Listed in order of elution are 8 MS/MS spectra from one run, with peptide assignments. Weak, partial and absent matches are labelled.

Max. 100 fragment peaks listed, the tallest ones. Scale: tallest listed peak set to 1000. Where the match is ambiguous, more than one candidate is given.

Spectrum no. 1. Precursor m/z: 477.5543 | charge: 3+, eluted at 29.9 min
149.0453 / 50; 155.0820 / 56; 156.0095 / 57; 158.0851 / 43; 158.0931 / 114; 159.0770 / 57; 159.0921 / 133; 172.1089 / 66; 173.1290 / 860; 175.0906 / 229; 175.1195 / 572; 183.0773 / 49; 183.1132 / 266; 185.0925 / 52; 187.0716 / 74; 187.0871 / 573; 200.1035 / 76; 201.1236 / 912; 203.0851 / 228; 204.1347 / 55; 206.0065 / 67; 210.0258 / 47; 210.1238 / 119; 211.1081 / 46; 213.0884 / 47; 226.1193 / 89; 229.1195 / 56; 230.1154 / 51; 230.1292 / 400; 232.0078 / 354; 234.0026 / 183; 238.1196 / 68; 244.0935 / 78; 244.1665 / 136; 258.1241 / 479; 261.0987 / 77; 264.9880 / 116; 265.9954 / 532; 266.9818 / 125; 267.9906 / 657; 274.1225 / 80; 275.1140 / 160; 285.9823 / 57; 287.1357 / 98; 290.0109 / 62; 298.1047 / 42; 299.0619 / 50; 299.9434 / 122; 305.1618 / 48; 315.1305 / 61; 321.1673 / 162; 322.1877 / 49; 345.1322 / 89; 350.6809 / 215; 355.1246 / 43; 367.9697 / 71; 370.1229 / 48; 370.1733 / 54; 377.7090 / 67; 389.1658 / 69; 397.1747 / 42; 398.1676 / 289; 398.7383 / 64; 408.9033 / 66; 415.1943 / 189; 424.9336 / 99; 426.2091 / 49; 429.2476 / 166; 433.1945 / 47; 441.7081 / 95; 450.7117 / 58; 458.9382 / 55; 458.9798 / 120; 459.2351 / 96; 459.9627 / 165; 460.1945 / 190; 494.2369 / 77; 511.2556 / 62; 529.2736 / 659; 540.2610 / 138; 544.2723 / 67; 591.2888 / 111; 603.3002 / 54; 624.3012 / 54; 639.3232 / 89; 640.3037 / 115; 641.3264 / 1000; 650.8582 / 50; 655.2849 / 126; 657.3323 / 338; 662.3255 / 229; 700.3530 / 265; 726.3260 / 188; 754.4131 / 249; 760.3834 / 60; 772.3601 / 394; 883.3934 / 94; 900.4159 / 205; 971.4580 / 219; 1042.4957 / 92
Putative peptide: AWMAAQDQPQER, 75%
What each peak is: 175.1195 = y(1); 529.2736 = y(4); 657.3323 = y(5); 772.3601 = y(6); 900.4159 = y(7); 450.7117 = y(7)++; 971.4580 = y(8); 1042.4957 = y(9); 258.1241 = b(2); 389.1658 = b(3); 460.1945 = b(4); 158.0931 = y(1)-NH3; 287.1357 = y(2)-NH3; 415.1943 = y(3)-NH3; 511.2556 = y(4)-H2O; 639.3232 = y(5)-H2O; 640.3037 = y(5)-NH3; 883.3934 = y(7)-NH3; 441.7081 = y(7)-H2O++; 230.1292 = a(2); 274.1225 = int(MAA); 315.1305 = int(AQD); 159.0921 = imm W

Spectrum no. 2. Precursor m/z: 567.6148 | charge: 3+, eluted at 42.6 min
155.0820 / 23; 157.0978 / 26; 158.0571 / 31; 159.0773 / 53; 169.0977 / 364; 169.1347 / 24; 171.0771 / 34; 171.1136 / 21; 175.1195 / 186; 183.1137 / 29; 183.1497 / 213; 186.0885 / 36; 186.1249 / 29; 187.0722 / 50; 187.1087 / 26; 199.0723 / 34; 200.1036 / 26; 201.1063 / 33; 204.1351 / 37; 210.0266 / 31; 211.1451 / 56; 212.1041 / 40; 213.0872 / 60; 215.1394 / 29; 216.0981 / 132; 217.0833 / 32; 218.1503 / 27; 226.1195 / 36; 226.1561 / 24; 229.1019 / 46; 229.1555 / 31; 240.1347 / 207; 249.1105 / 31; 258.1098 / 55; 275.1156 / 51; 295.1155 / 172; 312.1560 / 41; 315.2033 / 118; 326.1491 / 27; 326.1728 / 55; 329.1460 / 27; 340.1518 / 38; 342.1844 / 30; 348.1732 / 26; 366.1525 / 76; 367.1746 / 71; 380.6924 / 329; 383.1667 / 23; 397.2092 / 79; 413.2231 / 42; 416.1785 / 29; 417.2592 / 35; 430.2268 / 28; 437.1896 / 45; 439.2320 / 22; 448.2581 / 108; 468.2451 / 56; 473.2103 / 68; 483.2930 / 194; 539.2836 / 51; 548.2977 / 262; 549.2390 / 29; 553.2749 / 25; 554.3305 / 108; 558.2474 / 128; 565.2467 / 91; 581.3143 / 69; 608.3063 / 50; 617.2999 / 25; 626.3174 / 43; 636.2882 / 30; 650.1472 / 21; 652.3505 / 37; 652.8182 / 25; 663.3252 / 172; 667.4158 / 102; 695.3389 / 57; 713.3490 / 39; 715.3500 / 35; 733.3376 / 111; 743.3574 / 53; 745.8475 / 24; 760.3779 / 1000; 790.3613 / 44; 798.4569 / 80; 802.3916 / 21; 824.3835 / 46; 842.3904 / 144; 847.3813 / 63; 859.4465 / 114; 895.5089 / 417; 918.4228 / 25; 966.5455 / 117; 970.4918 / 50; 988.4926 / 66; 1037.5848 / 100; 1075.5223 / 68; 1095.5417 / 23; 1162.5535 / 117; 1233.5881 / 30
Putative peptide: no confident match

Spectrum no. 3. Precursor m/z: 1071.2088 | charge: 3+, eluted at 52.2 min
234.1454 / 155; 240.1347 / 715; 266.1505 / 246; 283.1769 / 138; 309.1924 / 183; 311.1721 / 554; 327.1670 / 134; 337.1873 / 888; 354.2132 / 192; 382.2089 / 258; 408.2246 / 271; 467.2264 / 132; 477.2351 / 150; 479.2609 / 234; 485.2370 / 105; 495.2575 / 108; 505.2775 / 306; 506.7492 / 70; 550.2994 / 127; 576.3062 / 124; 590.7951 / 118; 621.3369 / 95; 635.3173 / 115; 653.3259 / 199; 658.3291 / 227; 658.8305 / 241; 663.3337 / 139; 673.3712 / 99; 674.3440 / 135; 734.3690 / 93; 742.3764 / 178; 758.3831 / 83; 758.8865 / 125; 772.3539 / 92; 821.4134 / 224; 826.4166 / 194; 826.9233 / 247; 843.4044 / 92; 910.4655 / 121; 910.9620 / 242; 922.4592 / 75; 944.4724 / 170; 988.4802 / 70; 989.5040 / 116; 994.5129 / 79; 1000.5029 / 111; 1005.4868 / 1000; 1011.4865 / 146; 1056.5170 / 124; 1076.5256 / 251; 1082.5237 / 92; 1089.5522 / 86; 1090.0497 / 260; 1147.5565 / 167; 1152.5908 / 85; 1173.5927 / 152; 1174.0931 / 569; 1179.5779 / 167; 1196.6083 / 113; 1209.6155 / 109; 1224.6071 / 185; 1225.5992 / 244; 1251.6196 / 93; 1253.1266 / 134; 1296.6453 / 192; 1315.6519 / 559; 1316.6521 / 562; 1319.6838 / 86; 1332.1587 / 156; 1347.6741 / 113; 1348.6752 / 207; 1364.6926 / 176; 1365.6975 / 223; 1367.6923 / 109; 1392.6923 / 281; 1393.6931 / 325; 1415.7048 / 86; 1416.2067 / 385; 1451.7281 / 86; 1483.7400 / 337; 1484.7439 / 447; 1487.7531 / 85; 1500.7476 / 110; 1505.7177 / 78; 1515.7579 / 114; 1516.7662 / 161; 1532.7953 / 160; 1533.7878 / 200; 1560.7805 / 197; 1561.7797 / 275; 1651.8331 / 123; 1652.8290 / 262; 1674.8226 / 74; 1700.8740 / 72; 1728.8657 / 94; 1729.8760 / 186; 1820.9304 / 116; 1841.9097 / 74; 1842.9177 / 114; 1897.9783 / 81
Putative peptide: no peptide assigned

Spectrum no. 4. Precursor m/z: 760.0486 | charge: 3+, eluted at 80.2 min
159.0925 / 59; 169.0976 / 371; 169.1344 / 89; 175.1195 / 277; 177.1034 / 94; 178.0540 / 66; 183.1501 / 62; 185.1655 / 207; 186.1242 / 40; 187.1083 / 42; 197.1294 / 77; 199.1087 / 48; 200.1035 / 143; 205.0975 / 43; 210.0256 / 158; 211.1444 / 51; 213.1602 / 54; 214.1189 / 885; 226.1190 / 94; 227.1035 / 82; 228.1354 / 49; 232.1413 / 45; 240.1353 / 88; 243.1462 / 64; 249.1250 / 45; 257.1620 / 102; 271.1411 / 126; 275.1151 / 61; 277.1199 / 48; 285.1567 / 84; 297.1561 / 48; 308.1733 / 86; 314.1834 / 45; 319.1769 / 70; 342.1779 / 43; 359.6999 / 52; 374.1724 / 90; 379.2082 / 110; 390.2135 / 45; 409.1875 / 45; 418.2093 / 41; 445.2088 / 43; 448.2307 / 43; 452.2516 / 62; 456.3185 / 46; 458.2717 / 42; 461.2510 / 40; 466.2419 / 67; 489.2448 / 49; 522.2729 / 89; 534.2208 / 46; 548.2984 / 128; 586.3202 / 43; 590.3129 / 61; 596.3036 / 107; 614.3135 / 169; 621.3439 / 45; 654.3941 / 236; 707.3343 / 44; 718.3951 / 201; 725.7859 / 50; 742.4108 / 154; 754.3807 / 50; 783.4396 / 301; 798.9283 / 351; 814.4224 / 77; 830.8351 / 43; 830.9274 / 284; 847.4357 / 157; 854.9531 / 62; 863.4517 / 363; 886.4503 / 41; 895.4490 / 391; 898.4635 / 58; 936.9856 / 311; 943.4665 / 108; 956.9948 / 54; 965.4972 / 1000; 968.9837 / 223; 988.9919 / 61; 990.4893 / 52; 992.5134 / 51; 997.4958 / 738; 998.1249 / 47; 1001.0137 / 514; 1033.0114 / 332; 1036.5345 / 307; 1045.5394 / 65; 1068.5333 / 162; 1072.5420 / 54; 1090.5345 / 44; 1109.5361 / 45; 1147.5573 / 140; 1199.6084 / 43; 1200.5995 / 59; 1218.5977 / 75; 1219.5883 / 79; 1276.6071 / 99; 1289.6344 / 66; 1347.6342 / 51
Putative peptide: unidentified

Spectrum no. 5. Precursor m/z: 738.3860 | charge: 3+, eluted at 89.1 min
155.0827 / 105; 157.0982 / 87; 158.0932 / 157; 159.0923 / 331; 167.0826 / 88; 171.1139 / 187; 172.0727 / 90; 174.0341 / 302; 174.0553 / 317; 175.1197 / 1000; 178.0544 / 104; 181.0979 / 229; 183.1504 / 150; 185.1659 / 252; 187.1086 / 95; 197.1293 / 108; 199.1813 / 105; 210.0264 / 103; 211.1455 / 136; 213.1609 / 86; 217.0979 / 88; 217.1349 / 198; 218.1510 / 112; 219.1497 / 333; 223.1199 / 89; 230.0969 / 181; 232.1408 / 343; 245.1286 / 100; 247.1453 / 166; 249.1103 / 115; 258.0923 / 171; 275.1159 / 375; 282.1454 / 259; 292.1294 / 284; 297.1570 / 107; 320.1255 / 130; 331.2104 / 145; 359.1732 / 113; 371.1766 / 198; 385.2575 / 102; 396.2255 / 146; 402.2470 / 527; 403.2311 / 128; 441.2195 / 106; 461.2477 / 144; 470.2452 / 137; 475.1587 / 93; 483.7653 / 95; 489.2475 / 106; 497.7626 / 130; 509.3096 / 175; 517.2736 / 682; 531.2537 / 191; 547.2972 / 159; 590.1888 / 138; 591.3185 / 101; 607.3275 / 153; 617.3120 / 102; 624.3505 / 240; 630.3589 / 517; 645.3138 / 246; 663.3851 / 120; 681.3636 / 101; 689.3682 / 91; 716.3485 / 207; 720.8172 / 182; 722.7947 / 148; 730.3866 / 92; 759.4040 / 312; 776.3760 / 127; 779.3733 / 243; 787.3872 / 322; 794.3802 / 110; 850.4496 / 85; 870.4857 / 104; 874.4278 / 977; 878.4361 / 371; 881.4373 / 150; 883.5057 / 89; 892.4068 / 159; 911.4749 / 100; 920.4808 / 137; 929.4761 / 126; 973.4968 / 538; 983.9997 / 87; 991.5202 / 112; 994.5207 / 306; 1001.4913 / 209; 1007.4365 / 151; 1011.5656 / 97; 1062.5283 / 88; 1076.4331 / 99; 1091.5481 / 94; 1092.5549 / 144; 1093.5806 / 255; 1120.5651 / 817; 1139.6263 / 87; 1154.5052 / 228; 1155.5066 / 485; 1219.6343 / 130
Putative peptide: KAKE[Dehydrated]NAPC[Carbamidomethyl]LVFVDEIDAVGR, 75%
What each peak is: 175.1197 = y(1); 232.1408 = y(2); 331.2104 = y(3); 402.2470 = y(4); 517.2736 = y(5); 630.3589 = y(6); 759.4040 = y(7); 874.4278 = y(8); 973.4968 = y(9); 1120.5651 = y(10); 1219.6343 = y(11); 624.3505 = b(6); 881.4373 = b(8); 441.2195 = b(8)++; 994.5207 = b(9); 497.7626 = b(9)++; 1093.5806 = b(10); 547.2972 = b(10)++; 991.5202 = b(18)++; 158.0932 = y(1)-NH3; 607.3275 = b(6)-NH3; 489.2475 = b(9)-NH3++; 371.1766 = int(PC[Carbamidomethyl]L); 470.2452 = int(PC[Carbamidomethyl]LV); 617.3120 = int(PC[Carbamidomethyl]LVF)

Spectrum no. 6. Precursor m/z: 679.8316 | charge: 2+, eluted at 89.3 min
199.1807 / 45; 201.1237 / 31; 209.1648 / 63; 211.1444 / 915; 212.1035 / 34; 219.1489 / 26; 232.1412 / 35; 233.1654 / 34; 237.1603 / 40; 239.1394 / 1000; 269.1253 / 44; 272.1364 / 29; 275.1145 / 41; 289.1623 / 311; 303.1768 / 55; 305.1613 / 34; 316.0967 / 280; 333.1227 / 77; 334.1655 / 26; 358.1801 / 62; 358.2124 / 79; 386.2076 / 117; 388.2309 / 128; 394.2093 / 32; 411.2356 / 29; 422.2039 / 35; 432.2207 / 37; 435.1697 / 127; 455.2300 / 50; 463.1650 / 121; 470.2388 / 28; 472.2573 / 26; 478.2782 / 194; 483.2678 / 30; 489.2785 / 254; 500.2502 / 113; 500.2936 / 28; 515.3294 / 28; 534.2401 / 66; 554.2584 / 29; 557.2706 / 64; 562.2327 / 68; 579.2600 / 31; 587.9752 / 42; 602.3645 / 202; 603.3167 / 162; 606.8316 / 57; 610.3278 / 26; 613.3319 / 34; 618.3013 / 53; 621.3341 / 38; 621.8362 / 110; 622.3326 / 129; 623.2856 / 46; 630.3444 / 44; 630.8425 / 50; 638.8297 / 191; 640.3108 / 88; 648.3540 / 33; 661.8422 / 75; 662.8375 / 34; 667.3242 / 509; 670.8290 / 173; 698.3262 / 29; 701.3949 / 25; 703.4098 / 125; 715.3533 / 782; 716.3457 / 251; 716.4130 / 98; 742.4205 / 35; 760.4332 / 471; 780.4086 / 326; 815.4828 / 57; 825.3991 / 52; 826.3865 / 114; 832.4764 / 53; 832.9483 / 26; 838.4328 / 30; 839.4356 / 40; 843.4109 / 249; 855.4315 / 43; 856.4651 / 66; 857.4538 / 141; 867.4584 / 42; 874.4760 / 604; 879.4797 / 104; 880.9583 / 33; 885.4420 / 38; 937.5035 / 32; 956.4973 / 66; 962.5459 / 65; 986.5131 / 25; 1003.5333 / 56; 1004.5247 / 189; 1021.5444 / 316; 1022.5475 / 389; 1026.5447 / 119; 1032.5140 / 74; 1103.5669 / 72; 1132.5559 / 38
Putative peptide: no peptide assigned

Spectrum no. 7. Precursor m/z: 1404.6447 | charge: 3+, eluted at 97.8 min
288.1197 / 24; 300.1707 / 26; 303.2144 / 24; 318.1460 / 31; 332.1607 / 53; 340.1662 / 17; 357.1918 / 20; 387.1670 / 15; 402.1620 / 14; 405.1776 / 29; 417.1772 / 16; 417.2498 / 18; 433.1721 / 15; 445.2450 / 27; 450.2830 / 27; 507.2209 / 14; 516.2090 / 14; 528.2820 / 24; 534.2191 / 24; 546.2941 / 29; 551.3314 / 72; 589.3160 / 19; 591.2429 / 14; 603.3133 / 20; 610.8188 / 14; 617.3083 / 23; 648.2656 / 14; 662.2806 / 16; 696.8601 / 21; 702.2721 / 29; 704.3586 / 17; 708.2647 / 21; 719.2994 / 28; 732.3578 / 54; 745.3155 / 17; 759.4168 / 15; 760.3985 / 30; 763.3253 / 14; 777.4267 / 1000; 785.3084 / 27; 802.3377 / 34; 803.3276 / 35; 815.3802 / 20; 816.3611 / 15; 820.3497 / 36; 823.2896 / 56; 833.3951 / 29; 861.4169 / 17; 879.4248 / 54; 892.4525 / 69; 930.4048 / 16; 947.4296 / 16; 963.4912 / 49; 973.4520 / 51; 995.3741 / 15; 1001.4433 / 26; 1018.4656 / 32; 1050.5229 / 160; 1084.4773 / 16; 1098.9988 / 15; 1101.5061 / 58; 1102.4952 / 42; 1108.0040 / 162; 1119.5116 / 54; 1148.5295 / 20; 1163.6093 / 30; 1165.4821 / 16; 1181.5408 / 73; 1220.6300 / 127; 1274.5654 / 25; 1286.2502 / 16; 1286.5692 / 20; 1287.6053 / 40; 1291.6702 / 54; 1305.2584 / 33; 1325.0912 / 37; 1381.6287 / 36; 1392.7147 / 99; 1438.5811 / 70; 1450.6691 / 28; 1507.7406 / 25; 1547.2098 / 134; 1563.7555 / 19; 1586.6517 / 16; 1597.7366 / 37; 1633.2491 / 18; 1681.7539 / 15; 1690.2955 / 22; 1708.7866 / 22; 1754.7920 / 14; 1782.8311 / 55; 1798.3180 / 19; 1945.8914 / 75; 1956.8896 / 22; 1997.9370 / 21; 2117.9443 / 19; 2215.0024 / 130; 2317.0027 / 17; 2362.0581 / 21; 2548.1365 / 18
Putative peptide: WLGPYSENATPAYLTGEFPGDYGW[Dioxidation]DTAGLSADPETFKR, 90%
What each peak is: 303.2144 = y(2); 450.2830 = y(3); 551.3314 = y(4); 777.4267 = y(6); 892.4525 = y(7); 963.4912 = y(8); 1050.5229 = y(9); 1163.6093 = y(10); 1220.6300 = y(11); 610.8188 = y(11)++; 1291.6702 = y(12); 1392.7147 = y(13); 696.8601 = y(13)++; 1507.7406 = y(14); 1782.8311 = y(16); 1945.8914 = y(17); 973.4520 = y(17)++; 2117.9443 = y(19); 2215.0024 = y(20); 1108.0040 = y(20)++; 2362.0581 = y(21); 1181.5408 = y(21)++; 2548.1365 = y(23); 1274.5654 = y(23)++; 1325.0912 = y(24)++; 1381.6287 = y(25)++; 1547.2098 = y(28)++; 1597.7366 = y(29)++; 1633.2491 = y(30)++; 1754.7920 = y(32)++; 1798.3180 = y(33)++; 1956.8896 = y(36)++; 300.1707 = b(2); 357.1918 = b(3); 617.3083 = b(5); 947.4296 = b(8); 1018.4656 = b(9); 1119.5116 = b(10); 1287.6053 = b(12); 1450.6691 = b(13); 1563.7555 = b(14); 1997.9370 = b(18); 759.4168 = y(6)-H2O; 760.3985 = y(6)-NH3; 1708.7866 = y(15)-NH3; 1098.9988 = y(20)-H2O++; 1681.7539 = y(31)-NH3++; 815.3802 = b(7)-H2O; 930.4048 = b(8)-NH3; 1001.4433 = b(9)-NH3; 1101.5061 = b(10)-H2O; 1102.4952 = b(10)-NH3; 589.3160 = a(5); 288.1197 = int(TGE); 318.1460 = int(GPY); 332.1607 = int(PAY); 402.1620 = int(SENA); 405.1776 = int(GPYS); 417.1772 = int(FPGD); 433.1721 = int(PGDY); 445.2450 = int(PAYL); 546.2941 = int(PAYLT); 591.2429 = int(PYSEN); 603.3133 = int(PETFK); 662.2806 = int(PYSENA); 708.2647 = int(PGDYGW[Dioxidation])

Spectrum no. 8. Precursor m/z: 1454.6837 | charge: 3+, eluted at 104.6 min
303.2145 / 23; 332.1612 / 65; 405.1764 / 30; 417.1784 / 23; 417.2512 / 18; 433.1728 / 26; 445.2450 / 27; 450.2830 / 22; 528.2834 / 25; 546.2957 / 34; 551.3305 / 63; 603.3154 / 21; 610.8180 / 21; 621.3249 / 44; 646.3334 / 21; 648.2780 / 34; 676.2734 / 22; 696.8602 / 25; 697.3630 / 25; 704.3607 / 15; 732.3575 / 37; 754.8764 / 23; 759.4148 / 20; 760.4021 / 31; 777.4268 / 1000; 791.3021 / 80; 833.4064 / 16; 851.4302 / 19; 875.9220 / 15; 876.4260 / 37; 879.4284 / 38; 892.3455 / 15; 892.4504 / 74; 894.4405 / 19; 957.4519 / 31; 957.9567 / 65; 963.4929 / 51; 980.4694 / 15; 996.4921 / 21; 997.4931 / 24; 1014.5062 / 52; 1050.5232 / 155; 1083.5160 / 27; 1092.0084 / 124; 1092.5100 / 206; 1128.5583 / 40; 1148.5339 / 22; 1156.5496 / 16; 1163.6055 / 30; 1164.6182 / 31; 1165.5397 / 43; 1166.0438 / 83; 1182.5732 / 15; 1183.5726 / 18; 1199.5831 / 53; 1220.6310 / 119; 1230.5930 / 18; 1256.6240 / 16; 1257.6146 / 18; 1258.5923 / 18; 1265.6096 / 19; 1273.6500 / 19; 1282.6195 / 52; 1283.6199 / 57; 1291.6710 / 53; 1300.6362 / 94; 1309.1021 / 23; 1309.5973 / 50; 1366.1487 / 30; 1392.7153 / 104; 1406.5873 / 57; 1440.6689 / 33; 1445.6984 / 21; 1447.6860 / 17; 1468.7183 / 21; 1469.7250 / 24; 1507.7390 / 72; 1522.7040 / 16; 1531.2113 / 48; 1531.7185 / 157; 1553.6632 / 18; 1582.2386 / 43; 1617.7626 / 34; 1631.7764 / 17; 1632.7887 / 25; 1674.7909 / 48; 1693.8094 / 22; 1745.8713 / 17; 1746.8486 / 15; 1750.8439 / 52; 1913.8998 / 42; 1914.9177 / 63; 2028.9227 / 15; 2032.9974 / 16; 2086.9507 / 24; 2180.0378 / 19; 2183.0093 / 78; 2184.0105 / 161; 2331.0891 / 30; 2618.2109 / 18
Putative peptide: AKWLGPYSEN[Ammonia-loss]ATPAYLTGEFPGDYGWDTAGLSADPETFKR, 50%
What each peak is: 303.2145 = y(2); 450.2830 = y(3); 551.3305 = y(4); 777.4268 = y(6); 892.4504 = y(7); 963.4929 = y(8); 1050.5232 = y(9); 1163.6055 = y(10); 1220.6310 = y(11); 610.8180 = y(11)++; 1291.6710 = y(12); 646.3334 = y(12)++; 1392.7153 = y(13); 696.8602 = y(13)++; 1507.7390 = y(14); 1693.8094 = y(15); 1750.8439 = y(16); 875.9220 = y(16)++; 1913.8998 = y(17); 957.4519 = y(17)++; 2028.9227 = y(18); 2183.0093 = y(20); 1092.0084 = y(20)++; 1165.5397 = y(21)++; 1309.1021 = y(24)++; 1531.2113 = y(28)++; 1469.7250 = b(14); 1632.7887 = b(15); 1745.8713 = b(16); 2180.0378 = b(20); 759.4148 = y(6)-H2O; 760.4021 = y(6)-NH3; 1273.6500 = y(12)-H2O; 1156.5496 = y(21)-H2O++; 1522.7040 = y(28)-NH3++; 1014.5062 = b(9)-H2O; 1182.5732 = b(11)-H2O; 1283.6199 = b(12)-H2O; 332.1612 = int(PAY); 405.1764 = int(GPYS); 417.1784 = int(FPGD); 433.1728 = int(PGDY); 445.2450 = int(PAYL); 546.2957 = int(PAYLT); 603.3154 = int(PETFK); 676.2734 = int(PGDYGW); 697.3630 = y(13)++ 13C; 957.9567 = y(17)++ 13C; 1092.5100 = y(20)++ 13C; 1164.6182 = y(10) 13C; 1166.0438 = y(21)++ 13C; 1183.5726 = b(11)-H2O 13C; 1309.5973 = y(24)++ 13C; 1531.7185 = y(28)++ 13C; 1914.9177 = y(17) 13C; 2184.0105 = y(20) 13C

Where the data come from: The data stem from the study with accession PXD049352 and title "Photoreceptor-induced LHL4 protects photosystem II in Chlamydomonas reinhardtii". Sample from Chlamydomonas reinhardtii. Cleavage enzyme: trypsin. Spectrometer: Orbitrap Exploris 480.